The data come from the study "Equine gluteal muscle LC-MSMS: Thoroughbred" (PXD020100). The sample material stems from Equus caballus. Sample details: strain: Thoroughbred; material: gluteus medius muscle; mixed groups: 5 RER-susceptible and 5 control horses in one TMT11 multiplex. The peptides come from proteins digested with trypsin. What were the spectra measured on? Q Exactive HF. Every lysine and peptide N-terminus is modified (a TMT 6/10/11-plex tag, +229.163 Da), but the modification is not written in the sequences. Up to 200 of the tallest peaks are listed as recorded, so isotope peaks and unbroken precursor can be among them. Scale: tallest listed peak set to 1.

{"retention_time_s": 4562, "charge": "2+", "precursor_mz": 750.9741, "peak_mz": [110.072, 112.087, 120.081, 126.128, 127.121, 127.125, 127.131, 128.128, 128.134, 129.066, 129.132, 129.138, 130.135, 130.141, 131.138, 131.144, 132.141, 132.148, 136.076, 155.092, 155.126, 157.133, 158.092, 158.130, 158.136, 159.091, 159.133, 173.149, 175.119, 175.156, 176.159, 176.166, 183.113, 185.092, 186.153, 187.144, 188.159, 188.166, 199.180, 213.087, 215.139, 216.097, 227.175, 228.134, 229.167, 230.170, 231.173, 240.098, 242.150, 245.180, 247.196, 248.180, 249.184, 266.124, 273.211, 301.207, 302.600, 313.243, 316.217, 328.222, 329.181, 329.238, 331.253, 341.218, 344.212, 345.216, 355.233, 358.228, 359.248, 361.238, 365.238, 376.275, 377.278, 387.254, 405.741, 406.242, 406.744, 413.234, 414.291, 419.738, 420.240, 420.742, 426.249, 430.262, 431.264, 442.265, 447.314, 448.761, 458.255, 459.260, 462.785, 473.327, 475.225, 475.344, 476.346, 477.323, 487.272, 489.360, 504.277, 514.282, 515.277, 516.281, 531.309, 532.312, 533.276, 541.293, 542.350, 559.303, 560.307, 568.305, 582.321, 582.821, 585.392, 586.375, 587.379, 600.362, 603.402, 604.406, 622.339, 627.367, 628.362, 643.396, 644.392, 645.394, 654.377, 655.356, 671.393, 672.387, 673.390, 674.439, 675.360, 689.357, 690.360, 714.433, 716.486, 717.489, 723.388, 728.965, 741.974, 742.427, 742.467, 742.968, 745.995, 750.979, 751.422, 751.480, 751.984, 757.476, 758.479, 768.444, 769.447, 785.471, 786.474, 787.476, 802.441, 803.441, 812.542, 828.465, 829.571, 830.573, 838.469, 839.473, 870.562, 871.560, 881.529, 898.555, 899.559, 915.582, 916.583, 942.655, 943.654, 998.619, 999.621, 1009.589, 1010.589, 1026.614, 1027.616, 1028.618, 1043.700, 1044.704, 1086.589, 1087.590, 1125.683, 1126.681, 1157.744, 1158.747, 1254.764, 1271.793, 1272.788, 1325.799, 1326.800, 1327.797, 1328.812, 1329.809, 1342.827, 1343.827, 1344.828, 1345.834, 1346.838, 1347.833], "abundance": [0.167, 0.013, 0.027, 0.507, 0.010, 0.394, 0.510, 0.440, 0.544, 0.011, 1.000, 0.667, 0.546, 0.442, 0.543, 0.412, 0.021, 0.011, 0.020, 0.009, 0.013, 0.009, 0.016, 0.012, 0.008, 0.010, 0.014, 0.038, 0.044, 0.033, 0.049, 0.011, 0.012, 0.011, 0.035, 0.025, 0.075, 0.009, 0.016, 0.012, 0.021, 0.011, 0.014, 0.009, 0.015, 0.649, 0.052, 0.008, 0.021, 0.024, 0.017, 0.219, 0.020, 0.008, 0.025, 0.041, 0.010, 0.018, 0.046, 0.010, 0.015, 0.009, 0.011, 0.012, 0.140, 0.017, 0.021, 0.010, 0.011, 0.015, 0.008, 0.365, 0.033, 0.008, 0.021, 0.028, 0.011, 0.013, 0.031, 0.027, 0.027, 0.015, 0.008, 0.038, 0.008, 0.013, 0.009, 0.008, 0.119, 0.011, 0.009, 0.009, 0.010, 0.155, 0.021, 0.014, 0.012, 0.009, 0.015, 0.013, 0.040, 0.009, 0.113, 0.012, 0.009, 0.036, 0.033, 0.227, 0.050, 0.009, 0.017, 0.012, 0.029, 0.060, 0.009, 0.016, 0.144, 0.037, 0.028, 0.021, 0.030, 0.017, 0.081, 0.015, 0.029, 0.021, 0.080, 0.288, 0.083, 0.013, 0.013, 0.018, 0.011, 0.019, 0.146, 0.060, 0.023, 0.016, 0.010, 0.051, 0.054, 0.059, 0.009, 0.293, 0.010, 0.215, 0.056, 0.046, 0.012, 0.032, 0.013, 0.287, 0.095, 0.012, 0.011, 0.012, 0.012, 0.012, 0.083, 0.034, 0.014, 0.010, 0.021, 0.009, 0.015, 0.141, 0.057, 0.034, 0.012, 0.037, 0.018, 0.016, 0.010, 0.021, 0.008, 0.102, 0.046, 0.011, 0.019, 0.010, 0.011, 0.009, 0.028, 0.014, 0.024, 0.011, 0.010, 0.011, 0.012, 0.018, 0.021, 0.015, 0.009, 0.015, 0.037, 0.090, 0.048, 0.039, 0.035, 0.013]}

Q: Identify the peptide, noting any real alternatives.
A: NNTLLLQVK
Chance of being right: 99%

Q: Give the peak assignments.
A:
| m/z | ion |
|---|---|
| 126.128 | tag reporter |
| 127.121 | tag reporter |
| 127.125 | tag reporter |
| 127.131 | tag reporter |
| 128.128 | tag reporter |
| 128.134 | tag reporter |
| 129.132 | tag reporter |
| 129.138 | tag reporter |
| 130.135 | tag reporter |
| 130.141 | tag reporter |
| 131.138 | tag reporter |
| 131.144 | tag reporter |
| 132.141 | tag reporter isotope |
| 132.148 | tag reporter isotope |
| 187.144 | internal-TL-CO |
| 199.180 | internal-LL-CO |
| 215.139 | internal-TL |
| 216.097 | internal-NT |
| 227.175 | internal-LL |
| 228.134 | internal-QV |
| 230.170 | whole tag |
| 231.173 | whole tag isotope |
| 242.150 | internal-LQ |
| 316.217 | a1 |
| 328.222 | internal-TLL |
| 329.181 | internal-NTL |
| 341.218 | internal-LQV |
| 344.212 | b1 |
| 345.216 | b1 isotope |
| 355.233 | internal-LLQ |
| 359.248 | y1-NH3 |
| 376.275 | y1 |
| 377.278 | y1 isotope |
| 430.262 | a2 |
| 431.264 | a2 isotope |
| 442.265 | internal-NTLL |
| 458.255 | b2 |
| 459.260 | b2 isotope |
| 475.344 | y2 |
| 476.346 | y2 isotope |
| 531.309 | a3 |
| 532.312 | a3 isotope |
| 541.293 | b3-H2O |
| 559.303 | b3 |
| 560.307 | b3 isotope |
| 585.392 | y3-H2O |
| 586.375 | y3-NH3 |
| 587.379 | y3-NH3 isotope |
| 603.402 | y3 |
| 604.406 | y3 isotope |
| 644.392 | a4 |
| 645.394 | a4 isotope |
| 654.377 | b4-H2O |
| 655.356 | b4-NH3 |
| 672.387 | b4 |
| 673.390 | b4 isotope |
| 716.486 | y4 |
| 717.489 | y4 isotope |
| 741.974 | prec-H2O^2+ |
| 742.467 | prec-NH3^2+ |
| 742.968 | prec-NH3^2+ isotope |
| 750.979 | prec^2+ |
| 751.480 | prec^2+ isotope |
| 751.984 | prec^2+ 2nd isotope |
| 757.476 | a5 |
| 758.479 | a5 isotope |
| 768.444 | b5-NH3 |
| 769.447 | b5-NH3 isotope |
| 785.471 | b5 |
| 786.474 | b5 isotope |
| 787.476 | b5 2nd isotope |
| 812.542 | y5-NH3 |
| 829.571 | y5 |
| 830.573 | y5 isotope |
| 870.562 | a6 |
| 871.560 | a6 isotope |
| 881.529 | b6-NH3 |
| 898.555 | b6 |
| 899.559 | b6 isotope |
| 942.655 | y6 |
| 943.654 | y6 isotope |
| 998.619 | a7 |
| 999.621 | a7 isotope |
| 1009.589 | b7-NH3 |
| 1010.589 | b7-NH3 isotope |
| 1026.614 | b7 |
| 1027.616 | b7 isotope |
| 1028.618 | b7 2nd isotope |
| 1043.700 | y7 |
| 1044.704 | y7 isotope |
| 1125.683 | b8 |
| 1126.681 | b8 isotope |
| 1157.744 | y8 |
| 1158.747 | y8 isotope |

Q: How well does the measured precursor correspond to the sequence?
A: That is an error of -7.0 ppm, since the calculated m/z is 750.9793.